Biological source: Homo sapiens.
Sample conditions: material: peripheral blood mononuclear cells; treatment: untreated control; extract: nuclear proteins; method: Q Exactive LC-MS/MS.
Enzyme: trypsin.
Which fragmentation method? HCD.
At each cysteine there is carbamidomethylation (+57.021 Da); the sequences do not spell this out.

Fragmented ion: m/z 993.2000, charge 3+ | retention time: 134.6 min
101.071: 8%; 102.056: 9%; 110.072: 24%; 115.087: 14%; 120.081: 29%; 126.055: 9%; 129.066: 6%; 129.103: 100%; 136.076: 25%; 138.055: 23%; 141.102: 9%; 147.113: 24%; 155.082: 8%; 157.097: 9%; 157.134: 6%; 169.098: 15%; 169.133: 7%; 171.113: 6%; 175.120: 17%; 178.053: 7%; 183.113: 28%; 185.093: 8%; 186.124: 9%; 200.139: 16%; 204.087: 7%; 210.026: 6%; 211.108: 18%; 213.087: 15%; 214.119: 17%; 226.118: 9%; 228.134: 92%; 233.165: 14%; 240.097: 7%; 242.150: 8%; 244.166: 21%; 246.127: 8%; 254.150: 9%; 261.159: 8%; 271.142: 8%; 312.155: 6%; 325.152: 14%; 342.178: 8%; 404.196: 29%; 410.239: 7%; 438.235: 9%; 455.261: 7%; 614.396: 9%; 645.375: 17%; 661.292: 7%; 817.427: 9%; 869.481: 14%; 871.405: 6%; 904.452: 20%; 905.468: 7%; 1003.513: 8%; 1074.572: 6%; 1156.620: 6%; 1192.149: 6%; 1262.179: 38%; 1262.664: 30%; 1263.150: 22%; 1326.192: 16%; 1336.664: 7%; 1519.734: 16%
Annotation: 101.071 [Q immonium]; 129.103 [y1-H2O]; 147.113 [y1]; 200.139 [a2]; 211.108 [b2-NH3]; 226.118 [int(GAP)]; 228.134 [b2]; 244.166 [y2]; 271.142 [int(NVG)]; 312.155 [int(PDV)]; 342.178 [int(NVGA)]; 404.196 [y3]; 438.235 [b5-NH3]; 455.261 [b5]; 645.375 [y5]; 817.427 [y7]; 904.452 [y8]; 1326.192 [y26++]
Proposed sequence: LNVGAPDVTLRGPSLQGDLAVSGDIKCPK
Match confidence: 90%
Modified residues: only the fixed ones; Chemical formula: C128H217N37O42S; Precursor error: +2.7 ppm; Explained intensity: 42%; Cleavages seen: 9 of 28; Protein match: Neuroblast differentiation-associated protein AHNAK (AHNAK, Q09666); Organism: Homo sapiens; Neutral mass: 2976.578 Da; Residues the ladder does not order: L1-N2, G4-A5, P6-V21, G23-D24, I25-K26